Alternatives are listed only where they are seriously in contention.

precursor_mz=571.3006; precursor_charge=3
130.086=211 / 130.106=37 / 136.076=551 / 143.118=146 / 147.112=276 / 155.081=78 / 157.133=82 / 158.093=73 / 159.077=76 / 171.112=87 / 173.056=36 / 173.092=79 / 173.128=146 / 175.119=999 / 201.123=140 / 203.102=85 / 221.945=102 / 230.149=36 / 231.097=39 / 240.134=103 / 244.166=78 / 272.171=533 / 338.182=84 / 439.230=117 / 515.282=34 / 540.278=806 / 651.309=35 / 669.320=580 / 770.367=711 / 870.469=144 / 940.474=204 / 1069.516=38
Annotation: 175.119 [y1]; 540.278 [y4]; 770.367 [y6]; 669.320 [y5]; 136.076 [immonium Y]; 940.474 [y8]; 143.118 [internal GL-CO]; 439.230 [y3]; 171.112 [internal GL]; 203.102 [internal TT]; 338.182 [y2]; 159.077 [internal GT]; 158.093 [y1-NH3]; 231.097 [internal TE]; 1069.516 [y9]; 173.056 [b2]; 230.149 [internal TK]; 651.309 [y5-H2O]; 515.282 [b5]
Assignment: DGTKIKEGLTETTYR
Confidence: 0.99
Next best: -
Mods: none
Calculated monoisotopic mass: 1710.8788 Da
Intensity explained: 70%
Bond coverage: 10 of 14
Precursor neutral mass: 1710.880 Da
Residues whose order the peaks leave open: D1-G2, T3-I5, G8-L9

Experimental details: Cleavage enzyme: trypsin. Recorded on Q Exactive.